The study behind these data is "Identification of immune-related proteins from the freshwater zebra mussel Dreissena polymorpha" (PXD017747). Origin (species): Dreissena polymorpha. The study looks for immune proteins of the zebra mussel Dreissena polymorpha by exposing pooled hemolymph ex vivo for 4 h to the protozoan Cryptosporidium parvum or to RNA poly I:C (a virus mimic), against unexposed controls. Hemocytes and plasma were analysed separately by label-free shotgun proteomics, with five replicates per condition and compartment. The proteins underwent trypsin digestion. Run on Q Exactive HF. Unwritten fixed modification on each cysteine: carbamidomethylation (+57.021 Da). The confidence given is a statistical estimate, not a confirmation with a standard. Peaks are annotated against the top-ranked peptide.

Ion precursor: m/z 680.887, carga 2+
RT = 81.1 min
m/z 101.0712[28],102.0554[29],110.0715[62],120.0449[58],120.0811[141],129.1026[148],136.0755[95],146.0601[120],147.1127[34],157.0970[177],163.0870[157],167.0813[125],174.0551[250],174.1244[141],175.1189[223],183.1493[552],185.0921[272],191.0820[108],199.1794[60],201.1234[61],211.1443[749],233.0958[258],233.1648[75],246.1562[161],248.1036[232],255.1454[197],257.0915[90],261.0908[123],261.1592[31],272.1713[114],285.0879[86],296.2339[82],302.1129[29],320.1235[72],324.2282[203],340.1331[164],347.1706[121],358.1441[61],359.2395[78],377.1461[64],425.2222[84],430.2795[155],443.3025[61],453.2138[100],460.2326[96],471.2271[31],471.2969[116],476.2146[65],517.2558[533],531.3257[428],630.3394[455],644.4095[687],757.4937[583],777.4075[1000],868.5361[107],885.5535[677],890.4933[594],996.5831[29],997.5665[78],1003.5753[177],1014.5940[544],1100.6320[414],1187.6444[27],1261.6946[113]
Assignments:
- y1+, 175.1189
- y2+, 246.1562
- y3+, 359.2395
- y4+, 430.2795
- y5+, 531.3257
- y6+, 644.4095
- y7+, 757.4937
- y8+, 885.5535
- y9+, 1014.5940
- y11+, 1261.6946
- b2+, 157.0970
- b3+, 347.1706
- b4+, 476.2146
- y9-H2O+, 996.5831
- y9-NH3+, 997.5665
- y10-NH3+, 1187.6444
- a2+, 129.1026
- internal GW[Trp->Kynurenin]E, 377.1461
- immonium Q, 101.0712
- immonium E, 102.0554
Best hit: VGW[Trp->Kynurenin]EQLLTAIAR
Chance of being right: 90%
Mods: oxidation to kynurenine on W3 | Molecular formula: C61H101N17O18 | Matched intensity: 34% | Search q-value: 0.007 | From protein: F-actin cross-linking protein (DPMN_090261, A0A9D4KXE1) | Protein positions: 713-724 | Species: Dreissena polymorpha | Residues the ladder does not order: none